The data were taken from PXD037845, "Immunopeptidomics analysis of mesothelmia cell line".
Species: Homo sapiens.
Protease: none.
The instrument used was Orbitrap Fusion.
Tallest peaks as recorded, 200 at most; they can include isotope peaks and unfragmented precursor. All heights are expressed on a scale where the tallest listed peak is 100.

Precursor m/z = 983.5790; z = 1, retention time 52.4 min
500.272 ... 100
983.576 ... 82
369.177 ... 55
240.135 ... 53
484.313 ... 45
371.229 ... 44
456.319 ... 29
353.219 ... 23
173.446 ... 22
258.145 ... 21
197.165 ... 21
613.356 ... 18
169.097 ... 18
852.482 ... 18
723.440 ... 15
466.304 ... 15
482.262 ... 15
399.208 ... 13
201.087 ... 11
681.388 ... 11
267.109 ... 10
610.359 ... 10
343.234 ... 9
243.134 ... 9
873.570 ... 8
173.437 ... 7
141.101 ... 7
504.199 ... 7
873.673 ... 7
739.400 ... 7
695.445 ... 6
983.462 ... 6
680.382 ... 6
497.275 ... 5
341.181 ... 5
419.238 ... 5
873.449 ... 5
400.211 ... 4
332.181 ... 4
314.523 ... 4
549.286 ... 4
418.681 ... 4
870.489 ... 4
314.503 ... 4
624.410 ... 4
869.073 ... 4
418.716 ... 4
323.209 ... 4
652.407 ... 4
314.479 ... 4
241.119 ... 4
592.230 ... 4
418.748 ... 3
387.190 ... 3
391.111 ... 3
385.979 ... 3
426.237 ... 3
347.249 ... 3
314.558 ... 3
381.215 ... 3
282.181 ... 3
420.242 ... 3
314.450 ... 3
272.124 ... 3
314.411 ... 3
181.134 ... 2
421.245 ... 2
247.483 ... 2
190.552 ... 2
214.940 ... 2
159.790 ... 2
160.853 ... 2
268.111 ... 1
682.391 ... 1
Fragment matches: [(141.101, "internal PA-CO"), (169.097, "internal PA"), (201.087, "internal AE"), (240.135, "internal PAA"), (243.134, "y2-H2O+"), (258.145, "b2+"), (272.124, "internal AAE"), (282.181, "internal LPA"), (332.181, "y3+"), (343.234, "a3+"), (353.219, "internal LPAA"), (369.177, "internal PAAE"), (371.229, "b3+"), (456.319, "a4+"), (466.304, "b4-H2O+"), (482.262, "y5-H2O+"), (484.313, "b4+"), (500.272, "y5+"), (613.356, "y6+"), (624.410, "a6+"), (652.407, "b6+"), (695.445, "a7+"), (723.440, "b7+"), (852.482, "b8+"), (983.576, "precursor+")]
Top hit: KEILPAAEI (confident)
Bond coverage: 6 of 8
Source protein: Origin recognition complex subunit 1 (ORC1, Q13415)
Residues: 408-416
Taxon: Homo sapiens
Neutral mass: 982.572 Da
Residues whose order the peaks leave open: K1-E2, P5-A6